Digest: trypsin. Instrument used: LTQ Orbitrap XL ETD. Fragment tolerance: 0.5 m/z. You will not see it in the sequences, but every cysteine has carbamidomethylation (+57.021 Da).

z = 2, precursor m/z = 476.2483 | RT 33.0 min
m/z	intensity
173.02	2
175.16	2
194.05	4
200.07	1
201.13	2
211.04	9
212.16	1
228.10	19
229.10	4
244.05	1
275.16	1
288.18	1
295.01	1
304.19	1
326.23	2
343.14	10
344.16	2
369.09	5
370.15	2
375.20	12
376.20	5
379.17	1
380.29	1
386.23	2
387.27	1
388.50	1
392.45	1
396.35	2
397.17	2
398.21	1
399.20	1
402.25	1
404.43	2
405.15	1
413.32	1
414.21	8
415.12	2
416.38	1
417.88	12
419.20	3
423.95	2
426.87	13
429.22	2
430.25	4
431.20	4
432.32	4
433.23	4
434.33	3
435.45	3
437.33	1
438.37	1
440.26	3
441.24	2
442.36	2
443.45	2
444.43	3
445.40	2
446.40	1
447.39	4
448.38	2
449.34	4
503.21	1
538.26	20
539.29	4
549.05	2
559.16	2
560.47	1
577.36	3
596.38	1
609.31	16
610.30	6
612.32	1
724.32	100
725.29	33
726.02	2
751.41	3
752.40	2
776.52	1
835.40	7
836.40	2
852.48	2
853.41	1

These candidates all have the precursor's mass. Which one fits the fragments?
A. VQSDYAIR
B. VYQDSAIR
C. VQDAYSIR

Choose C, VQDAYSIR. Matching b and y ions: 7 for A, 5 for B and 12 for C.

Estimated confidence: secure
What each peak is: 175.16 y1; 375.20 y3; 538.26 y4; 609.31 y5; 724.32 y6; 852.48 y7; 426.87 y7++; 228.10 b2; 343.14 b3; 414.21 b4; 577.36 b5; 835.40 y7-NH3; 417.88 y7-H2O++; 211.04 b2-NH3; 326.23 b3-NH3; 397.17 b4-NH3; 415.12 b4 M+1; 539.29 y4 M+1; 610.30 y5 M+1; 725.29 y6 M+1; 836.40 y7-NH3 M+1; 853.41 y7 M+1